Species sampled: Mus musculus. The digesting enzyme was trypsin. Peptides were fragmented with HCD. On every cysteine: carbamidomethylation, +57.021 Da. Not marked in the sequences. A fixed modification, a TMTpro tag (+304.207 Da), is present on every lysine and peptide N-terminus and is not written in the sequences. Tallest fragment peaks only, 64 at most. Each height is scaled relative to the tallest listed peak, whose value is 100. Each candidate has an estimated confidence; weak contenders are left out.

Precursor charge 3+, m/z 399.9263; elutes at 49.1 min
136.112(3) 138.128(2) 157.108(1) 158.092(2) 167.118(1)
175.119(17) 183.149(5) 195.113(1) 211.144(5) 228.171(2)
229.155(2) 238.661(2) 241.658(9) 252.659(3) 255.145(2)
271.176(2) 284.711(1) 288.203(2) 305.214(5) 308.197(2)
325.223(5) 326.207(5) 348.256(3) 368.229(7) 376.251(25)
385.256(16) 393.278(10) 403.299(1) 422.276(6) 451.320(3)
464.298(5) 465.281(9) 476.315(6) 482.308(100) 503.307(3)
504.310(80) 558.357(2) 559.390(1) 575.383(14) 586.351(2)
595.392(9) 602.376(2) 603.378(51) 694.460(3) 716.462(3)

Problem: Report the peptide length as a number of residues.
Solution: 8 residues.

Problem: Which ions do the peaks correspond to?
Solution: 157.108 [y1-H2O] | 158.092 [y1-NH3] | 167.118 [int PP-CO] | 175.119 [y1] | 183.149 [int LP-CO] | 195.113 [int PP] | 211.144 [int LP] | 241.658 [y4^2+] | 271.176 [y2-NH3] | 288.203 [y2] | 305.214 [whole tag] | 308.197 [int LPP] | 348.256 [a1] | 368.229 [y3-NH3] | 376.251 [b1] | 385.256 [y3] | 464.298 [y4-H2O] | 465.281 [y4-NH3] | 476.315 [a2] | 482.308 [y4] | 504.310 [b2] | 575.383 [a3] | 586.351 [b3-NH3] | 595.392 [y5] | 603.378 [b3] | 694.460 [y6] | 716.462 [b4]

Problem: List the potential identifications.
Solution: AQVLPPLR
Estimated confidence: near certain

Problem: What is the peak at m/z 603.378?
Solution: Ion: b3. m/z: 603.378. Corresponds to the first 3 residues (AQV), charge 1+.

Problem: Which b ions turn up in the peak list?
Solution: b1, b2, b3 and b4.

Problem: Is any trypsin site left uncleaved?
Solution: No site was missed.

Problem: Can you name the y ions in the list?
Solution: y1, y2, y3, y4, y5 and y6.